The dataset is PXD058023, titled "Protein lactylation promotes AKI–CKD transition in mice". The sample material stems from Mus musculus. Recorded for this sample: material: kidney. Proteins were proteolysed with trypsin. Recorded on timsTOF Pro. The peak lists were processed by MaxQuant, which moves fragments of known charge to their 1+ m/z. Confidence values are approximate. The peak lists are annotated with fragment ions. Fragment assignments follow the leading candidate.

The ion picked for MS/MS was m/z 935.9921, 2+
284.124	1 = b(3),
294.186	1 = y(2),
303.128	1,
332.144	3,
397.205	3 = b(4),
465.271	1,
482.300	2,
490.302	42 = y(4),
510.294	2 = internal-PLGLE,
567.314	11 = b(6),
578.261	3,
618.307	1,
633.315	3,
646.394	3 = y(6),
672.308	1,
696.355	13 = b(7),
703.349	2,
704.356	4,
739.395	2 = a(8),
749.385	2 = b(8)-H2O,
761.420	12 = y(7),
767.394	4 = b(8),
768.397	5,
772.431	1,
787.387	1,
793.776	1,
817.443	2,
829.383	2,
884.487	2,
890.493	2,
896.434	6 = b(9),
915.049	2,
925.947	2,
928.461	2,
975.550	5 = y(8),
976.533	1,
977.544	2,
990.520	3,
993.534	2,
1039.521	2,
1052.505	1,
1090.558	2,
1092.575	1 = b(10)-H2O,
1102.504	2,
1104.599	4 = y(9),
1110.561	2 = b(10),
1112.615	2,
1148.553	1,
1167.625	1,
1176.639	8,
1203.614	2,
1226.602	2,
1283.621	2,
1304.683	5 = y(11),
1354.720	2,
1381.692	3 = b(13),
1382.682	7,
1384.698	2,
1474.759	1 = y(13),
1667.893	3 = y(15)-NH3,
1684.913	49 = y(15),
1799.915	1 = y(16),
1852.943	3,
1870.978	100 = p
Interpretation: ADPLGLEAEK(hib)DGVPVFK
Assignment confidence: fairly high
Modifications: hydroxyisobutyrylation on K10
Chemical formula: C85H135N19O28
Error: -1.5 ppm
Intensity explained: 76%
Cleavages seen: 12 of 16
Residues whose order the peaks leave open: G5-L6, G12-V13, P14-V15, F16-K17